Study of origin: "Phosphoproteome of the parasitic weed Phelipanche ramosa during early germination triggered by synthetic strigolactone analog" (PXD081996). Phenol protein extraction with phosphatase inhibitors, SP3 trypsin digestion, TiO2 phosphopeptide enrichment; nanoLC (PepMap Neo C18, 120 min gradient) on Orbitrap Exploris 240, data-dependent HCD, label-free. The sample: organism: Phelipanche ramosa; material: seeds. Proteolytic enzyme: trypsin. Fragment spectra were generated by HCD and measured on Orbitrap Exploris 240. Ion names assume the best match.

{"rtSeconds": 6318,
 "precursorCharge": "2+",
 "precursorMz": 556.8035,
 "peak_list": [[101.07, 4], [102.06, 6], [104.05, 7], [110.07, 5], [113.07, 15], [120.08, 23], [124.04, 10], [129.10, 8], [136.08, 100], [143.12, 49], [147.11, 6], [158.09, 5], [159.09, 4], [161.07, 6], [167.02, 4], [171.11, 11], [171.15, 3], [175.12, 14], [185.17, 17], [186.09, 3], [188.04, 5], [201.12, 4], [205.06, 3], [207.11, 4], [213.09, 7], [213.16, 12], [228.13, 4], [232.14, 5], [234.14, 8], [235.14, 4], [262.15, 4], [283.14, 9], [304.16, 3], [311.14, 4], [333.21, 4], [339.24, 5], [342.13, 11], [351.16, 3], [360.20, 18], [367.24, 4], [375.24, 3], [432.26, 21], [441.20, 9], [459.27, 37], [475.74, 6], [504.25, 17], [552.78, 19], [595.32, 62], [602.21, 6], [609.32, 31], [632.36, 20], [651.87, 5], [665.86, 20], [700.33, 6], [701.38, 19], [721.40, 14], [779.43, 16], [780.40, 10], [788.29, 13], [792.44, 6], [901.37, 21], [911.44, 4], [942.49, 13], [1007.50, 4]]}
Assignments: 147.11 y1; 234.14 y2; 333.21 y3; 632.36 y6; 779.43 y7; 942.49 y8; 171.11 b2; 129.10 y1-H2O; 143.12 a2; 120.08 imm. F; 136.08 imm. Y
Candidate peptides:
* GIYFADLVSK (low, 50%)
* GLYFADLVSK (low, 50%)
Mass alone cannot separate the I and L versions.